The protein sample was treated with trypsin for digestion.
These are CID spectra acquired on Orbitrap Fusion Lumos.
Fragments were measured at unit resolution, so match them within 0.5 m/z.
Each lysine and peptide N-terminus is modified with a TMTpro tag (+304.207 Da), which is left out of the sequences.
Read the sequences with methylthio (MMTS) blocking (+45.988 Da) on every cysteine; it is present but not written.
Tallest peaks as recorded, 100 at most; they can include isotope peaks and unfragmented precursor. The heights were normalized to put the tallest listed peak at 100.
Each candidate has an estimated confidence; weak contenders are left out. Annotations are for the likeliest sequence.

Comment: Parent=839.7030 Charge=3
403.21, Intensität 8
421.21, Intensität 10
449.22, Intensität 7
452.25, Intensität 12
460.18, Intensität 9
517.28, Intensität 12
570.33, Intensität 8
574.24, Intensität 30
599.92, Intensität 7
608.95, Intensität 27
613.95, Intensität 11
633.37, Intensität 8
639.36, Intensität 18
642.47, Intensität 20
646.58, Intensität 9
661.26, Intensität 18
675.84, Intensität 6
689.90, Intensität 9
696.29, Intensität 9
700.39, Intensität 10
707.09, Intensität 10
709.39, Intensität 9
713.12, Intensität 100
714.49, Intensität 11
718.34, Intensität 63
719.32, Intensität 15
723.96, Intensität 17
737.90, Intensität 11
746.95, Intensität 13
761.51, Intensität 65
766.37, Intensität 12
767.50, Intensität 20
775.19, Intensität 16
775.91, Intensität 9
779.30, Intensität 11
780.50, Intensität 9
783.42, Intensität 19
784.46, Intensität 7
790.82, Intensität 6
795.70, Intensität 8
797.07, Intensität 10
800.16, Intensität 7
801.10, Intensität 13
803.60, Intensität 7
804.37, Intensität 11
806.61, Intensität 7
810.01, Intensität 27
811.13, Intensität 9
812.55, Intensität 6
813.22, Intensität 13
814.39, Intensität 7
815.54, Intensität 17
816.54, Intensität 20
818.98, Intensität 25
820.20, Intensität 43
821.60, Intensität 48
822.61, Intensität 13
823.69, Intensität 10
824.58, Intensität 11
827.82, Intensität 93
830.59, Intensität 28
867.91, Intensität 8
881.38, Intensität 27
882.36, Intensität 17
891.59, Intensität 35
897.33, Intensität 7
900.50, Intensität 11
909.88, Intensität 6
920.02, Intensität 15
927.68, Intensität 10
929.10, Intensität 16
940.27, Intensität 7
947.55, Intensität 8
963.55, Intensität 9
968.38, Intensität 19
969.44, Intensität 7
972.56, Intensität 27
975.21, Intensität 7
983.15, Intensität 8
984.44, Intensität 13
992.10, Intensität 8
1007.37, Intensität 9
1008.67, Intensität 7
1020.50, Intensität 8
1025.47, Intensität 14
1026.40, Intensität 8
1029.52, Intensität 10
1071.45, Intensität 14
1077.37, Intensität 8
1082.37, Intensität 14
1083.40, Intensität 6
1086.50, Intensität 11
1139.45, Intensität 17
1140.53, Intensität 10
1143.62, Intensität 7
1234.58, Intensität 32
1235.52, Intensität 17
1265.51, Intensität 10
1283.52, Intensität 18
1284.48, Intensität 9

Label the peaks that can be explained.
403.21	y5
449.22	b8²⁺
460.18	y6
517.28	y7
570.33	y15²⁺
574.24	y8
613.95	y16²⁺
633.37	y17-H2O²⁺
639.36	b4
642.47	y17²⁺
661.26	y9
696.29	b5
718.34	y10
719.32	y10 iso1
723.96	y18²⁺
746.95	b15²⁺
767.50	y19²⁺
783.42	b6
784.46	b6 iso1
818.98	b17²⁺
867.91	y22²⁺
881.38	y11
882.36	y11 iso1
891.59	b18-H2O²⁺
897.33	b8
900.50	b18²⁺
929.10	b19²⁺
968.38	y12
969.44	y12 iso1
972.56	b20²⁺
984.44	b9
992.10	b21-H2O²⁺
1025.47	y13
1026.40	y13 iso1
1029.52	b22²⁺
1071.45	b10
1082.37	y14
1083.40	y14 iso1
1086.50	b24²⁺
1139.45	y15
1140.53	y15 iso1
1143.62	b26²⁺
1234.58	b11
1235.52	b11 iso1
1283.52	y17
1284.48	y17 iso1

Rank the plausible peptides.
GGGYGSGGSSYGSGGGSYGSGGGGGGGR (0.99)

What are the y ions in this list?
y5, y6, y7, y8, y9, y10, y11, y12, y13, y14, y15, y16, y17, y18, y19 and y22.

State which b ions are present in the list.
b4, b5, b6, b8, b9, b10, b11, b15, b17, b18, b19, b20, b22, b24 and b26.

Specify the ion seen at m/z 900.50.
The peak at m/z 900.50 is b18²⁺: the first 18 residues (GGGYGSGGSSYGSGGGSY), charge 2+.